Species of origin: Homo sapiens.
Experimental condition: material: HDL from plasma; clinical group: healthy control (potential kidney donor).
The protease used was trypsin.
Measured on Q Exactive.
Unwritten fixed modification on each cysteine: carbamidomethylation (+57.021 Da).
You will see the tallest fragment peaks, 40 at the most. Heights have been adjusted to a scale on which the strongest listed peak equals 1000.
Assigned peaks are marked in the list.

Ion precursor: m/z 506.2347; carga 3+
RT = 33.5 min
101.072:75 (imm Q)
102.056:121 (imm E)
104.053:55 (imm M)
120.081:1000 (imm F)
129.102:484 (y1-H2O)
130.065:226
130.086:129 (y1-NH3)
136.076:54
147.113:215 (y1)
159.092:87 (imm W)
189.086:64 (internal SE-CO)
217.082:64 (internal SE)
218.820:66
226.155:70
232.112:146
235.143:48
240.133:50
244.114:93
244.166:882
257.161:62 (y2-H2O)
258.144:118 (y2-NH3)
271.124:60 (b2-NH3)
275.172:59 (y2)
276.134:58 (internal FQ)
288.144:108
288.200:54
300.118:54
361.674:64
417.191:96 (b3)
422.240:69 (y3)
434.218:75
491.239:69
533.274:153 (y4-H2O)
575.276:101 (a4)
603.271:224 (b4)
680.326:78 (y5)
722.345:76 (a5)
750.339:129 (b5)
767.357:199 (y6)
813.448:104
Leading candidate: MREWFSET(+27.99)FQK
Estimated confidence: 85%
Close rivals: -
Modified residues: formylation on T8 | Chemical formula: C69H97N17O20S | Theoretical neutral mass: 1515.6816 Da | Precursor mass error: +0.4 ppm | Explained intensity: 64% | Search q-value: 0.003 | Stretches of unproven order: M1-E3, E7-T8